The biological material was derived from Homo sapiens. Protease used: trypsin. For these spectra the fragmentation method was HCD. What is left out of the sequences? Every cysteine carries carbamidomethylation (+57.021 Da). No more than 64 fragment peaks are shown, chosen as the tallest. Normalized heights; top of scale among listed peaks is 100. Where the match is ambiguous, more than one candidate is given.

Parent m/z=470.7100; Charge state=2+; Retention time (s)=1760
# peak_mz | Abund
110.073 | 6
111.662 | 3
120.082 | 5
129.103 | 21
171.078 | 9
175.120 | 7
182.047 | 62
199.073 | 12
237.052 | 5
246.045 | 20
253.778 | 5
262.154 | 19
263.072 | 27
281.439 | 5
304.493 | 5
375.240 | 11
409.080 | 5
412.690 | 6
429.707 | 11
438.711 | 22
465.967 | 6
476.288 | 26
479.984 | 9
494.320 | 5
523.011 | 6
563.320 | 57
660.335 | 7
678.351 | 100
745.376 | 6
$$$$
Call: DM[Oxidation]DSTLSR
Assignment confidence: confident
Modified residues: oxidation on M2
Chemical formula: C35H61N11O17S
Monoisotopic mass: 939.3968 Da
Precursor mass error: +9.2 ppm
Explained intensity: 59%
Precursor neutral mass: 939.405 Da
Matched peaks: y1 = 175.120 | b2-CH4SO = 199.073 | y2 = 262.154 | b2 = 263.072 | y3 = 375.240 | parent-CH4SO^2 = 438.711 | y4 = 476.288 | y5 = 563.320 | y6-H2O = 660.335 | y6 = 678.351